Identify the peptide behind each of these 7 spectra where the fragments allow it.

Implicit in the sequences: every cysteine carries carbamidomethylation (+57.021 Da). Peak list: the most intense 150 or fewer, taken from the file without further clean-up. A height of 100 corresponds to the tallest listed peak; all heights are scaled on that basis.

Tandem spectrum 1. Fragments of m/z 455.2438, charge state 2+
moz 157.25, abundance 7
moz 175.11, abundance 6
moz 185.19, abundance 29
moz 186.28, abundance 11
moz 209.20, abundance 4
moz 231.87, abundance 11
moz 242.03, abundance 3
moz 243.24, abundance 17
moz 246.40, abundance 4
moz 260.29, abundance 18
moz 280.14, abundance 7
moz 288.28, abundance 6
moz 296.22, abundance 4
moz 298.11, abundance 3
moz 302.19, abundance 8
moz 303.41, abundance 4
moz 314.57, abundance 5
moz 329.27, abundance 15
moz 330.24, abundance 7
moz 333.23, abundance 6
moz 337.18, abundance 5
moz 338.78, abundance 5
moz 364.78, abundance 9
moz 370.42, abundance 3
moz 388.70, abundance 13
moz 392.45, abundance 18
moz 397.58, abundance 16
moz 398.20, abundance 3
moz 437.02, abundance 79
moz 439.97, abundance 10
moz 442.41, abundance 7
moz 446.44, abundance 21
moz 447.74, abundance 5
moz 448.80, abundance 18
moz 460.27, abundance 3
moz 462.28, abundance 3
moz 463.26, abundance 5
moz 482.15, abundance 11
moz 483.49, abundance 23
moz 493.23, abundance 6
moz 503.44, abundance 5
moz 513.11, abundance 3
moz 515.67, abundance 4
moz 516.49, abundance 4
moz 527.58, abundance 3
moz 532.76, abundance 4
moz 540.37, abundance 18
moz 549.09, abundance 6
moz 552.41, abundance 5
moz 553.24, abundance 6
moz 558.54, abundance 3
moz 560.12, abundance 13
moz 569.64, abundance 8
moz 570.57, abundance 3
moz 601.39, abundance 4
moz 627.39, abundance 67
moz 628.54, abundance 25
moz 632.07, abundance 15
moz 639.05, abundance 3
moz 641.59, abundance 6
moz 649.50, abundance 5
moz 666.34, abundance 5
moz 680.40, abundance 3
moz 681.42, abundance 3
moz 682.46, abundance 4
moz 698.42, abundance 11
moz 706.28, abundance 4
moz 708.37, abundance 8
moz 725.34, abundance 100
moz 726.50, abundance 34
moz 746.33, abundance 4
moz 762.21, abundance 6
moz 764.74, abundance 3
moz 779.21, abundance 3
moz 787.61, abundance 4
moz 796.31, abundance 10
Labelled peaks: 260.29 y2 | 540.37 y4 | 725.34 y6 | 796.31 y7 | 185.19 b2 | 370.42 b4 | 483.49 b5 | 243.24 y2-NH3 | 329.27 y3-H3PO4 | 442.41 y4-H3PO4 | 627.39 y6-H3PO4 | 708.37 y6-NH3 | 698.42 y7-H3PO4 | 552.41 b6-H3PO4 | 746.33 b7-NH3 | 157.25 a2 | 446.44 parent-H2O++ | 628.54 y6-H3PO4 iso1 | 726.50 y6 iso1
Sequence: LAGQLS(+79.97)IK
Estimated probability: 90%
Chemical formula: C37H69N10O14P
Monoisotopic mass: 908.4732 Da
Mass error: -0.2 ppm
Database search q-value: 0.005
Neutral mass: 908.473 Da

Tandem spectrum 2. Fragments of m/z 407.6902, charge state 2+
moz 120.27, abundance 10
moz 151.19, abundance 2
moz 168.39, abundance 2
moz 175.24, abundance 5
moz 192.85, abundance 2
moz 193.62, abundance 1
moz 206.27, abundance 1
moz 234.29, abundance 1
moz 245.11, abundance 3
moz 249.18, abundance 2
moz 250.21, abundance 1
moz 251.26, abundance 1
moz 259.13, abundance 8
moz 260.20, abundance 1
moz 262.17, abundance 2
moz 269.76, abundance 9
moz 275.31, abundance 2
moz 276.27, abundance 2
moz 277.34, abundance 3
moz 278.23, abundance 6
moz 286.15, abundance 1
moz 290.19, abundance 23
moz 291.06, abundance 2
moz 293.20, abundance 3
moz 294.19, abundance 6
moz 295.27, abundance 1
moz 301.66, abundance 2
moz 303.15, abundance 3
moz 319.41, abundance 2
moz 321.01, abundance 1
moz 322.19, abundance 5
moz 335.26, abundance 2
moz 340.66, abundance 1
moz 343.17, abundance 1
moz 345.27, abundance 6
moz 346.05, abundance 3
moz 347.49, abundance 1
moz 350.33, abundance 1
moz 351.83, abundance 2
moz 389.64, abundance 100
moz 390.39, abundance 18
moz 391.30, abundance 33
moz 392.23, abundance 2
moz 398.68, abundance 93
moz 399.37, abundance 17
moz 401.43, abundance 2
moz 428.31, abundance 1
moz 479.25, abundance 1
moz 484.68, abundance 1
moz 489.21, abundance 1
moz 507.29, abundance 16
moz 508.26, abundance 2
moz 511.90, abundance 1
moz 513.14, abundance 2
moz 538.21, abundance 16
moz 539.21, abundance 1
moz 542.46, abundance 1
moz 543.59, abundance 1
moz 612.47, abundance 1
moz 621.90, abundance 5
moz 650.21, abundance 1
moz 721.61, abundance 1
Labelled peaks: -
Sequence: no reliable match
Neutral mass: 813.366 Da

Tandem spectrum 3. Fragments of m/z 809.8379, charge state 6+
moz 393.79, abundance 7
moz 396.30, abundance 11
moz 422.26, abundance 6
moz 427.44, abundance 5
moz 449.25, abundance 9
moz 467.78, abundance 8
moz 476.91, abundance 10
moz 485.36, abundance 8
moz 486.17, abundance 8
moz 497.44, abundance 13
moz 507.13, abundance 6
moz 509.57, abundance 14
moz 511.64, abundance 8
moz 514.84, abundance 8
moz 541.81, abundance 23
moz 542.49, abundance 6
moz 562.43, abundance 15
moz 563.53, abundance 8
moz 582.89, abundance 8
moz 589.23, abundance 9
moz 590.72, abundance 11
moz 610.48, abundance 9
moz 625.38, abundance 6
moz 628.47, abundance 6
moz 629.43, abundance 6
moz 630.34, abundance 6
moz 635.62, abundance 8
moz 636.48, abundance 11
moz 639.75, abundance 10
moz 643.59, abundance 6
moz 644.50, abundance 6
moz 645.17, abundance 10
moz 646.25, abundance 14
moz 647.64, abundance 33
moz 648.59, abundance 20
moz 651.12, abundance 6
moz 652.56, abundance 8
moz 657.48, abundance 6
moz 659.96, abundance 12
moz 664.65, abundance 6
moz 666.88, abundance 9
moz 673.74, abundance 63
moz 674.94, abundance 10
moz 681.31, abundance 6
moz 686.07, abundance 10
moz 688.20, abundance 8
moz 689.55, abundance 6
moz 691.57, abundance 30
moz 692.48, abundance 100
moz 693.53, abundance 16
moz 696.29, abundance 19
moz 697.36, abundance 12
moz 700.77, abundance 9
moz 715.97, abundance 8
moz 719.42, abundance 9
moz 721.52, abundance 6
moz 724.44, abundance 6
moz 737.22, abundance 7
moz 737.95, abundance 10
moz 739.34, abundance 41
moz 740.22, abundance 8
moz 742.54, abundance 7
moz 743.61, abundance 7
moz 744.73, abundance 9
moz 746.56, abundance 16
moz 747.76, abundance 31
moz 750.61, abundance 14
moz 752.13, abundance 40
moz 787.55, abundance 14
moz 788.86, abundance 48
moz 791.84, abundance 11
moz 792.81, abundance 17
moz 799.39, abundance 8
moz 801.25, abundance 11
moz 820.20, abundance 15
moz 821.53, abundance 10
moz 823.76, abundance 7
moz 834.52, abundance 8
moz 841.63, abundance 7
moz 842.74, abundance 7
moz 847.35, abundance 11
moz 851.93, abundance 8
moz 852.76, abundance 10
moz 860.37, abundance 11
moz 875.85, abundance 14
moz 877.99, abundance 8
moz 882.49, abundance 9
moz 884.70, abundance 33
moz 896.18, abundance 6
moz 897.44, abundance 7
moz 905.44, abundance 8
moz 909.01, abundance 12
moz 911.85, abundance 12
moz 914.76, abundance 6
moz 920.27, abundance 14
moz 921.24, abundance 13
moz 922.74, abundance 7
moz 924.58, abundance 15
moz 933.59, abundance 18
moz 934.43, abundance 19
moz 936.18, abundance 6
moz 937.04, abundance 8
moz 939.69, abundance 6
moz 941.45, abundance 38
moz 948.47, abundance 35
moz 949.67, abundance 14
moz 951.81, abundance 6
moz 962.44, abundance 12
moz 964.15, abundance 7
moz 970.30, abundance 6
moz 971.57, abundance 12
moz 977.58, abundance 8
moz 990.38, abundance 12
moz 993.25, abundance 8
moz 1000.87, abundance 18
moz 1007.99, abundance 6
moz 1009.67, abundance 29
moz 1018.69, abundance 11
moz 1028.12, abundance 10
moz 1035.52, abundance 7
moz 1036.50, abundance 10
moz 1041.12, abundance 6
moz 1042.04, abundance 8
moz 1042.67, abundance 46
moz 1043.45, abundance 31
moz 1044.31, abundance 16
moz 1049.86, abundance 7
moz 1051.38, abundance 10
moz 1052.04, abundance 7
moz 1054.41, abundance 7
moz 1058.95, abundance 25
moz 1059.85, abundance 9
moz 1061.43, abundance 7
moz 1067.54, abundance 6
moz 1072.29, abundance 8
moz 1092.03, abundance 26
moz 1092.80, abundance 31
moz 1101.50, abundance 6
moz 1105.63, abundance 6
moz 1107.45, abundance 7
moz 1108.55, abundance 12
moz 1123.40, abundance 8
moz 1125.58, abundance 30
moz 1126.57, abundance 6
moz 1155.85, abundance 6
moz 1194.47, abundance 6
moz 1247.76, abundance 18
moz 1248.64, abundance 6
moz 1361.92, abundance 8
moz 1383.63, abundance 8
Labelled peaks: -
Sequence: no confident match
Neutral mass: 4852.984 Da

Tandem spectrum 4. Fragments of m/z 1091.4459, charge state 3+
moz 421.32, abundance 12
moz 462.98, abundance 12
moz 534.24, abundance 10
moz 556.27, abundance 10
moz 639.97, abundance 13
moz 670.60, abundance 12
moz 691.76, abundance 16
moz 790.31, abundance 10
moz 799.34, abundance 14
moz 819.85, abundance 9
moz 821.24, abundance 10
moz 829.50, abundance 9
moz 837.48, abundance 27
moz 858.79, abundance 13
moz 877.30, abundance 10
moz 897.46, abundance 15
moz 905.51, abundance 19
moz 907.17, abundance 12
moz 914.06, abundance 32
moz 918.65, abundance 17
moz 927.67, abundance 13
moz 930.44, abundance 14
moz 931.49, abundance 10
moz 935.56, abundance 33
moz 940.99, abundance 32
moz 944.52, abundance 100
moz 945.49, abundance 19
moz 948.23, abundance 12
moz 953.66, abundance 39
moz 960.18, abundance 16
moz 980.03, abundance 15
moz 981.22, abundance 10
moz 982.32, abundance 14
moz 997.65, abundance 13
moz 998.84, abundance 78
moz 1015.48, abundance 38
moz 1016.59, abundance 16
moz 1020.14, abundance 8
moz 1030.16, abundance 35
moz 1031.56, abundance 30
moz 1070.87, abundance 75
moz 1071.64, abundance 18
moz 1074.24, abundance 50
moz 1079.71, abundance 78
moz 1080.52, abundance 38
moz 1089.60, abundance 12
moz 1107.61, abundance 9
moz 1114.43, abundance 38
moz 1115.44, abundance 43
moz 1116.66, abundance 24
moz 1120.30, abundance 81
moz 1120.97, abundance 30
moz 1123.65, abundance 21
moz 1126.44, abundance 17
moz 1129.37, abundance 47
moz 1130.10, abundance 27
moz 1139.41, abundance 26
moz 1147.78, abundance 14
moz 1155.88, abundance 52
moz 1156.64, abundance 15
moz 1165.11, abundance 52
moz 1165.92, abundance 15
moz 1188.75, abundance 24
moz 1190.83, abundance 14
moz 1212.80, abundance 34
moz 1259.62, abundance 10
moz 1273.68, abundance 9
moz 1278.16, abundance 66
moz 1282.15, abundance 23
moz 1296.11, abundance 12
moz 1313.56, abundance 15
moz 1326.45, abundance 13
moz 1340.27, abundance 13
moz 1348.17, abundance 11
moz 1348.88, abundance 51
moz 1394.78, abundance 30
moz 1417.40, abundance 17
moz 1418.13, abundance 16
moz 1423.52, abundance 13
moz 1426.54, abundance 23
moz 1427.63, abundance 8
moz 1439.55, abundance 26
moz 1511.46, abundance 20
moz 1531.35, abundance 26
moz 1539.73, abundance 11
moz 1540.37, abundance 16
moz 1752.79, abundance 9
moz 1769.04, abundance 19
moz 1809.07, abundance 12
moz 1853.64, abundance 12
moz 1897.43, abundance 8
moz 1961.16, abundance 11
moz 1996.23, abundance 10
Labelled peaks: 421.32 y3 | 1120.30 y9 | 877.30 y15++ | 1120.97 y19++ | 1155.88 b21++ | 1313.56 b23++ | 1426.54 b25++ | 1031.56 y8-H2O | 819.85 b15-H3PO4++ | 534.24 y4 or b5
Sequence: MALFADS(+79.97)DTVCEVCGCGAQASEWLINCK
Estimated probability: 55%
Also possible: MALFADSDT(+79.97)VCEVCGCGAQASEWLINCK (10%); MALFADSDTVCEVCGCGAQAS(+79.97)EWLINCK (5%); none of these (30%)
These differ only in where the modification sits.
Neutral mass: 3271.316 Da

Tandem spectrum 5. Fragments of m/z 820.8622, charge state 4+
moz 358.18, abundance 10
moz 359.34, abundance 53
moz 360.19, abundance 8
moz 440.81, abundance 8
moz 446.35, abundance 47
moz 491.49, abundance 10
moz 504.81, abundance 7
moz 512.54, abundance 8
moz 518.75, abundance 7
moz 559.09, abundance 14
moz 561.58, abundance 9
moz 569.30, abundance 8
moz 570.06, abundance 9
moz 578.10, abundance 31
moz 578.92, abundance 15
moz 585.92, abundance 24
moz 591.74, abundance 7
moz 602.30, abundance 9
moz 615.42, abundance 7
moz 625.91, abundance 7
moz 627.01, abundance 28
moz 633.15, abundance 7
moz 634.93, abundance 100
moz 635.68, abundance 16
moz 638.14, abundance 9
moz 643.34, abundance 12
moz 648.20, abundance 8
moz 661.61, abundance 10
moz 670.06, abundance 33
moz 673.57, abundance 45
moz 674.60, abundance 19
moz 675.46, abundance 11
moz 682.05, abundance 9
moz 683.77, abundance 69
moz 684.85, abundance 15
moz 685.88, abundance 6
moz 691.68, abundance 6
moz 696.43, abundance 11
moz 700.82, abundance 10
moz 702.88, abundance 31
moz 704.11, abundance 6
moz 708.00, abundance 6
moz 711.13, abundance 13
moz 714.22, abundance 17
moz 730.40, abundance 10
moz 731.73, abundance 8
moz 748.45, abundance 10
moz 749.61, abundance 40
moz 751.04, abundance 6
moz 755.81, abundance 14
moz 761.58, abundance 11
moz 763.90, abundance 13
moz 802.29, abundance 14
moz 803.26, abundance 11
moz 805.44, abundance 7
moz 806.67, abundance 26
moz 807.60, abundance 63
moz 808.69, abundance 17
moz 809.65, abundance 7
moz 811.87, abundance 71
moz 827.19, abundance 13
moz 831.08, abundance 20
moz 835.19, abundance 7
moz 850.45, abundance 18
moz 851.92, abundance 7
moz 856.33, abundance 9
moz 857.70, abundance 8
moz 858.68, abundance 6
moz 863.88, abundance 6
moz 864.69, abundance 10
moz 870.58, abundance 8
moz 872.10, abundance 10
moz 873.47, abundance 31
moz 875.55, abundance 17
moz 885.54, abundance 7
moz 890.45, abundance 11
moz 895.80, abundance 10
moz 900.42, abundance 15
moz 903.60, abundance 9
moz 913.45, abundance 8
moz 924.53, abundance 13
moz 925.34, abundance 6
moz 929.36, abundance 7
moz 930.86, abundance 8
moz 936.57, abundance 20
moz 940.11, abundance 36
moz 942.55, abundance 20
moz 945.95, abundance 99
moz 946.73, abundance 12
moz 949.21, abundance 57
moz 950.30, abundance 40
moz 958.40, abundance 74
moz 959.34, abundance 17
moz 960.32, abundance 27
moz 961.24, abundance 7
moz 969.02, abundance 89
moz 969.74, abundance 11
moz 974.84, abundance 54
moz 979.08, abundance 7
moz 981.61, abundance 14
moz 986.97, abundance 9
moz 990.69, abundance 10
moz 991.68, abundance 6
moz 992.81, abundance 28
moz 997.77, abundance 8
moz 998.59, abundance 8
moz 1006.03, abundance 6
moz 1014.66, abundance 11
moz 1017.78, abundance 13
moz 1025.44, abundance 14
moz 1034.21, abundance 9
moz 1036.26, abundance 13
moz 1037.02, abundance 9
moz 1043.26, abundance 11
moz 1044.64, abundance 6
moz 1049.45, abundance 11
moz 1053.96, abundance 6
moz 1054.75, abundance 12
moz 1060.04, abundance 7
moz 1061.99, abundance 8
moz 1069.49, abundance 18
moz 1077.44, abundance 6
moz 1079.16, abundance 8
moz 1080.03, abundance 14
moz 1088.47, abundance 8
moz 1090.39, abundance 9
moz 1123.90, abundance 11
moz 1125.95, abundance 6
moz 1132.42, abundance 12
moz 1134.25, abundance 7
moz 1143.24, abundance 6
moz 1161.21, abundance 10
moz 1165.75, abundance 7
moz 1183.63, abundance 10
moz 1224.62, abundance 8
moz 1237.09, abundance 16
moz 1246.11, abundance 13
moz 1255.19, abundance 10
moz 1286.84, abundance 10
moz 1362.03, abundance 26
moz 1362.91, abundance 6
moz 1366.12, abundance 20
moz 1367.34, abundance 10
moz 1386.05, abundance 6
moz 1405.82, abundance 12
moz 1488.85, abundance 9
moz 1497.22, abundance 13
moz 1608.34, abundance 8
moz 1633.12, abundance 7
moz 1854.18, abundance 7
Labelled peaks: -
Sequence: unidentified
Neutral mass: 3279.420 Da

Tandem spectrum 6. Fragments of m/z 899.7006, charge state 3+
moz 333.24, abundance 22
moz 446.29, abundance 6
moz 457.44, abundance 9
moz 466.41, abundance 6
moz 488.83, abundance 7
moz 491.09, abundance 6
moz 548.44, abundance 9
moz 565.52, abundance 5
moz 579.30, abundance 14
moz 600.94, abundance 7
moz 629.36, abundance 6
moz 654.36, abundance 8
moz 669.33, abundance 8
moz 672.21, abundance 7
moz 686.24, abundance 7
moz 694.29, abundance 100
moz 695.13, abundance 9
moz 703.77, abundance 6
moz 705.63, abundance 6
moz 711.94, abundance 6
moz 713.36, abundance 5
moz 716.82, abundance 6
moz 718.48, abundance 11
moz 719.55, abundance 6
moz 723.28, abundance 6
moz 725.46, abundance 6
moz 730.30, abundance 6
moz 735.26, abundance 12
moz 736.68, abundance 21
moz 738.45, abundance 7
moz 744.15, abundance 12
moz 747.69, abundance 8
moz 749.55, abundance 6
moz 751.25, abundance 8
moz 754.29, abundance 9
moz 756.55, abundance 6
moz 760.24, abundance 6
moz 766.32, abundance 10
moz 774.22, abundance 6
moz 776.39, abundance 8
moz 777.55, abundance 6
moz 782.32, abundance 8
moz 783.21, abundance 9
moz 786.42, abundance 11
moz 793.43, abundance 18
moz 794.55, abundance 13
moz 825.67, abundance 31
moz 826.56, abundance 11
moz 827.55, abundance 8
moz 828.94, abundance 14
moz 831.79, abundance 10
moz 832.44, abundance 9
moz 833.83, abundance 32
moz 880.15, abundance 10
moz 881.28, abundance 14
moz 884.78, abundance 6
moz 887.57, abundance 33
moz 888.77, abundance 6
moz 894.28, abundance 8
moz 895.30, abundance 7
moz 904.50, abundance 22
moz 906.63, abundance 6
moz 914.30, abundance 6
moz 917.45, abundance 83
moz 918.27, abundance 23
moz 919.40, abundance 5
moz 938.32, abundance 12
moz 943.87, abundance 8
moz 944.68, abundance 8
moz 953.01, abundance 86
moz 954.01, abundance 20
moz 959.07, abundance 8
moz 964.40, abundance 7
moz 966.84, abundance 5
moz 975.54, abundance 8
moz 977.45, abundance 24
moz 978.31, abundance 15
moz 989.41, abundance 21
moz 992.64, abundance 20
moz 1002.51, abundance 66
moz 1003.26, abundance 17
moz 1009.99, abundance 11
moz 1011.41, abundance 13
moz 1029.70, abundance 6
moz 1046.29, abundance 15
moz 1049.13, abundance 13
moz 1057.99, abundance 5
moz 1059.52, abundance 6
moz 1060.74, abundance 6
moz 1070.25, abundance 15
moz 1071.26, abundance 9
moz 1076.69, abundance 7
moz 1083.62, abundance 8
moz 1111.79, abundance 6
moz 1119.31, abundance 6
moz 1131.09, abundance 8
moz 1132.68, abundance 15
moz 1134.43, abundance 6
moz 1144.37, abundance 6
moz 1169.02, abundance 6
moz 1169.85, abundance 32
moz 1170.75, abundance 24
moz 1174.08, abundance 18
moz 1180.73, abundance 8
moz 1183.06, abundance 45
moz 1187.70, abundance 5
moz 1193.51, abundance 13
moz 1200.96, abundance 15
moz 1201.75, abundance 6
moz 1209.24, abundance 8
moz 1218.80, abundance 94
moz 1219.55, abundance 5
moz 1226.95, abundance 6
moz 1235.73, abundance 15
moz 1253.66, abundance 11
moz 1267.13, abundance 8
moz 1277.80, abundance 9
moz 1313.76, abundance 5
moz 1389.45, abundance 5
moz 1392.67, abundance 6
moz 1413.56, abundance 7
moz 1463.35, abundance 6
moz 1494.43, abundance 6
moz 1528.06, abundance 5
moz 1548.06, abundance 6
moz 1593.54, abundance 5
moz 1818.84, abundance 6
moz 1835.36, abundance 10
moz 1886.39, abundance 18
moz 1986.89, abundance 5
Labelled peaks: -
Sequence: unassigned
Neutral mass: 2696.080 Da

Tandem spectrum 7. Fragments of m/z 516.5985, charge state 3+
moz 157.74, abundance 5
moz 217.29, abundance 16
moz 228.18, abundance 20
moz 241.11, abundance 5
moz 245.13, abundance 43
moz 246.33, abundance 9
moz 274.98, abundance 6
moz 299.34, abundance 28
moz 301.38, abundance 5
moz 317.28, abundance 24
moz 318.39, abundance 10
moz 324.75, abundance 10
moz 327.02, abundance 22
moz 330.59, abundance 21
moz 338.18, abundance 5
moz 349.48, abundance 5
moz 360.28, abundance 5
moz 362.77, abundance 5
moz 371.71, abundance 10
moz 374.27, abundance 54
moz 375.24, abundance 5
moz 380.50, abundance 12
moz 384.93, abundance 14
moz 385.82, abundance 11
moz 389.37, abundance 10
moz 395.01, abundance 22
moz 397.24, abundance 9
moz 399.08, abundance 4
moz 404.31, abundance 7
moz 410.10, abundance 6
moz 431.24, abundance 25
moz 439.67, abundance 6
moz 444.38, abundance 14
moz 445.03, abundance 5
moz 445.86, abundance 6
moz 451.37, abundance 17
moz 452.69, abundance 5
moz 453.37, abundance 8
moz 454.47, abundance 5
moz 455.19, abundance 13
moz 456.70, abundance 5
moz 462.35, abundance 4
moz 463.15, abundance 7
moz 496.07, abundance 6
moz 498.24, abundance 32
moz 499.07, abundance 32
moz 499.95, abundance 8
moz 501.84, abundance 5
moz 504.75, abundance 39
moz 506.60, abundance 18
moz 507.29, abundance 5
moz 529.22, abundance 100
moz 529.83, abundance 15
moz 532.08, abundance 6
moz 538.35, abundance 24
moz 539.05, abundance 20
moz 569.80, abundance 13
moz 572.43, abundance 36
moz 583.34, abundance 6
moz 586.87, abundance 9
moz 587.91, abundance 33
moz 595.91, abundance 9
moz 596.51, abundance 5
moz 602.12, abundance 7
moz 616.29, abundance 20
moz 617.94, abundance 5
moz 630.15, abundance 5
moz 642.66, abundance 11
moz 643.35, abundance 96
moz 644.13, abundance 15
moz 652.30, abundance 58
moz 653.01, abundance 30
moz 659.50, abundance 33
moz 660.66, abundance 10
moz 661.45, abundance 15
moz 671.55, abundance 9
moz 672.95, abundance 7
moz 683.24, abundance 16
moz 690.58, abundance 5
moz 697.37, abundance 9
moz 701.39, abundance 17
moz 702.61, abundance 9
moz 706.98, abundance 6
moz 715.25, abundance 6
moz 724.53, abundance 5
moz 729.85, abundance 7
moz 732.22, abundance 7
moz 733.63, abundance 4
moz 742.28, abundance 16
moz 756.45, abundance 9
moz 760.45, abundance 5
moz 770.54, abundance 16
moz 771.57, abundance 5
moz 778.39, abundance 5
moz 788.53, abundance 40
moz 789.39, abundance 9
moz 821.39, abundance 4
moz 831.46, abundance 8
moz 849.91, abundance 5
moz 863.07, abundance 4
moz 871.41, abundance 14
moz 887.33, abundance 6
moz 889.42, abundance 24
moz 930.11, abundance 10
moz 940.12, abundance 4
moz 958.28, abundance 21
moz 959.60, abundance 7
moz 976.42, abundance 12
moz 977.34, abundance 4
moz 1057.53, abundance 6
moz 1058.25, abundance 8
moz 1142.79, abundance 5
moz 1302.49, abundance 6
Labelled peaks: -
Sequence: unassigned
Neutral mass: 1546.774 Da

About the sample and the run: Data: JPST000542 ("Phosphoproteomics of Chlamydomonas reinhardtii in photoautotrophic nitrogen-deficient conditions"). The study asks which phosphorylation events depend on the kinase TAR1 in Chlamydomonas reinhardtii under photoautotrophic nitrogen-deficient conditions with air containing 5% CO2. Wild type, the tar1-1 mutant and a third line (C1, probably a complemented line) were sampled at 0, 0.5 and 6 h, with four replicates each, for phosphoproteomics. Digested with trypsin. Which instrument? LTQ Orbitrap. Fragment tolerance: 0.5 m/z.